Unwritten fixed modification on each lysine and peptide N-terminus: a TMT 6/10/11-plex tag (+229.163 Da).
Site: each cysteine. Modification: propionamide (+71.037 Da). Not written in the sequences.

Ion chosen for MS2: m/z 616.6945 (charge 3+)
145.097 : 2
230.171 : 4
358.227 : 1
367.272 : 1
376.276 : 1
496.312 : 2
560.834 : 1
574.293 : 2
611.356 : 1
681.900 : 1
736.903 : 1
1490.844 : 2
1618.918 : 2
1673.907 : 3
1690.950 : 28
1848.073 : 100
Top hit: QQLEEEEKK, high
Formula: C72[13C]12H141N16[15N]3O26
Bond coverage: 6 of 8
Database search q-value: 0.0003
From protein: Ceramide kinase (Cerk, Q8K4Q7)
Protein positions: 359-367
Species: Mus musculus
Precursor neutral mass: 1847.062 Da
Residues whose order the peaks leave open: L3-E4
Peak annotations:
1848.073	precursor
230.171	intact tag
496.312	y4++
1490.844	y8
358.227	b1
367.272	y2++
681.900	y7++
560.834	y5++
736.903	b8++
376.276	y1

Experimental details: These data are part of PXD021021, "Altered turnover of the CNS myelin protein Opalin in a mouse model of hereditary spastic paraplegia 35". Sample: Mus musculus. The peptides result from digestion with trypsin. Instrument = LTQ Orbitrap Velos. Charge deconvolution was applied to those fragments whose charge was readable.